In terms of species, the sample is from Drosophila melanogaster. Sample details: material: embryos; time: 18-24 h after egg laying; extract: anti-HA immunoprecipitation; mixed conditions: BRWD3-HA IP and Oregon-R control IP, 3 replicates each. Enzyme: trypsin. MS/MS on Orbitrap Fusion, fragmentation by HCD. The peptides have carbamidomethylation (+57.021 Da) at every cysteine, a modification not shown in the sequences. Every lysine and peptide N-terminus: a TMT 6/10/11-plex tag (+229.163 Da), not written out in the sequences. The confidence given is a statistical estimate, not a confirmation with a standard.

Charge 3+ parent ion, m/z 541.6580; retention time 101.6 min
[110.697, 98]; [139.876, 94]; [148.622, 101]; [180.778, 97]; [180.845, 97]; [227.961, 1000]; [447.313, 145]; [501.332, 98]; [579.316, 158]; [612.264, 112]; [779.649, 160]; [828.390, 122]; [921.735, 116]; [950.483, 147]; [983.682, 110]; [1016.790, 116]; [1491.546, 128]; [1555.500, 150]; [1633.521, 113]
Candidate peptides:
  MFALEELLAK (fairly confident, 90%)
Modified residues: only the fixed ones | Formula: C70[13C]8H129N13[15N]2O19S | Monoisotopic mass: 1621.9519 Da | Precursor error: +0.2 ppm | Explained intensity: 14% | Protein: GH07821p (mRpS22, Q9VAY9) | Residues: 182-191 | Species: Drosophila melanogaster | Order not fixed by the main ion series: M1-A3, L4-E6, A9-K10
Ions assigned: y2 at 447.313, b3 at 579.316, b6 at 950.483